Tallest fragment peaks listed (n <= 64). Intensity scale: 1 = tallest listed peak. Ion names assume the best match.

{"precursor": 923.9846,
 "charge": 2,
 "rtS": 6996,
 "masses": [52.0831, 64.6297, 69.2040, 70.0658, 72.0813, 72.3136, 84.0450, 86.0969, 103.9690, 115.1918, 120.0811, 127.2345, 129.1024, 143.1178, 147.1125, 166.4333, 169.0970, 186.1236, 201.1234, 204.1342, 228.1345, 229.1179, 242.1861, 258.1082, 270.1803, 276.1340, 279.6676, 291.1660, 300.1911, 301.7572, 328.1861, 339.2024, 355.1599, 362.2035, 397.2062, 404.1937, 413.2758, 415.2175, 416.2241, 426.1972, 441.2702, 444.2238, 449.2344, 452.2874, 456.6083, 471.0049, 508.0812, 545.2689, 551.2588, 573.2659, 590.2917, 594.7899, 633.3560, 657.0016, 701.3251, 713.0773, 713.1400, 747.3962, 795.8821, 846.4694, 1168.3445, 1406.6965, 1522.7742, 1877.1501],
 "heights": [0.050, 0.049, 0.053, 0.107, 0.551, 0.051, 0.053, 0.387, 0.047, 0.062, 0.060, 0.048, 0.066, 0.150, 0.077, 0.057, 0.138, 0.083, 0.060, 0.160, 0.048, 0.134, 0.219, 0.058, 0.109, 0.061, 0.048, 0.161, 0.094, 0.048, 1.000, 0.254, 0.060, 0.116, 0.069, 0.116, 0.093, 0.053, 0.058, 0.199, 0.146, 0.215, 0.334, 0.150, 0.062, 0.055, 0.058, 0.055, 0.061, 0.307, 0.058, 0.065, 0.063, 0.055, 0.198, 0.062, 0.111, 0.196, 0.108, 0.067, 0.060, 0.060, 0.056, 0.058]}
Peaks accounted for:
mz,ion
147.1125,y1
204.1342,y2
291.1660,y3
362.2035,y4
449.2344,y5
633.3560,y7
747.3962,y8
846.4694,y9
1406.6965,y14
229.1179,b2
328.1861,b3
441.2702,b4
129.1024,y1-H2O
186.1236,y2-H2O
201.1234,a2
300.1911,a3
413.2758,a4
415.2175,internal-DVLS
72.0813,imm(V)
86.0969,imm(L/I)
Possible peptides:
* LDVLSNDIMVNALSASGK - 99%
Chemical formula: C78H135N21O28S
Calculated monoisotopic mass: 1845.9506 Da
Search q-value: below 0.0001
Organism: Cryptococcus neoformans
Observed mass: 1845.955 Da

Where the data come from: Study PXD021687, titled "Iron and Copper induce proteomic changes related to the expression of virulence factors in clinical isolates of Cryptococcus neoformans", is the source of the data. Biological source: Cryptococcus neoformans VNI. Recorded for this sample: strain: clinical isolate 2807 (VNI); material: cytoplasmic protein extract of yeast cells; medium: minimal medium. enzyme=trypsin. MS used: Q Exactive HF.